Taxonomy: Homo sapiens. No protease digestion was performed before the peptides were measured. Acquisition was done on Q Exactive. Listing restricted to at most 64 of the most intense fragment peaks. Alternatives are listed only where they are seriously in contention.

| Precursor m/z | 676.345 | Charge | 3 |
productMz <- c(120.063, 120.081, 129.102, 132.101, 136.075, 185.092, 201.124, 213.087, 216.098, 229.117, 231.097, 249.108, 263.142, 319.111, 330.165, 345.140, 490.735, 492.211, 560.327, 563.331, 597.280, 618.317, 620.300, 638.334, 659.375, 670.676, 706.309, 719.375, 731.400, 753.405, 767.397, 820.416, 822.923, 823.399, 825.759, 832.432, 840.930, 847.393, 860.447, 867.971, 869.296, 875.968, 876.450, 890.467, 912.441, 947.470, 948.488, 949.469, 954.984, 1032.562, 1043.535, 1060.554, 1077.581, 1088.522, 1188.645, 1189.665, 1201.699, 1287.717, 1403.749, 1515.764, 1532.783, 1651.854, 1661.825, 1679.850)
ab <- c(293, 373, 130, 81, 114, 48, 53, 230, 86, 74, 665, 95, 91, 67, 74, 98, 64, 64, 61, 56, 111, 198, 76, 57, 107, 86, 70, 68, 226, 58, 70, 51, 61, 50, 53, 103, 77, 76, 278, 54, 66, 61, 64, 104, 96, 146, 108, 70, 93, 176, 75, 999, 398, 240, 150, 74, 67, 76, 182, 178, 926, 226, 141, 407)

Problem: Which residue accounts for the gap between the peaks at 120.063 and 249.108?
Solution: The peaks are 129.045 apart, matching glutamate (E) with residue mass 129.043.

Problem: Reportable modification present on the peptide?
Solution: No, there is none to report.

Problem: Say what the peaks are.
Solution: y1 +T = 120.063 | y2 +E = 249.108 | b4 = 618.317 | b5 +L = 731.400 | b6 +E = 860.447 | b7 +S = 947.470 | b8 +L = 1060.554 | b9 +K = 1188.645 | b10(2+) +S = 638.334 | b11 +Q = 1403.749 | b12 +E = 1532.783 | b13 +F = 1679.850 | y2-18 = 231.097 | y3-18 = 330.165 | y8-18 = 949.469 | b8-17 = 1043.535 | b12-17 = 1515.764 | b13-18 = 1661.825 | a8 = 1032.562 | a13 = 1651.854 | precursor-17(3+) = 670.676 | internal SL = 201.124 | internal SQ = 216.098 | internal VE = 229.117 | internal SQE = 345.140 | internal SQEF = 492.211 | F immonium = 120.081

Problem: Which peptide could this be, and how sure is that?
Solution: FRWQLESLKSQEFVET [near certain, 99%]

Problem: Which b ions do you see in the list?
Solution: b4, b5, b6, b7, b8, b9, b10, b11, b12 and b13.

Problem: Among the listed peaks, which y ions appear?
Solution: y1 and y2.

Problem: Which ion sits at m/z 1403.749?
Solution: m/z 1403.749: b11, the first 11 residues (FRWQLESLKSQ), charge 1+.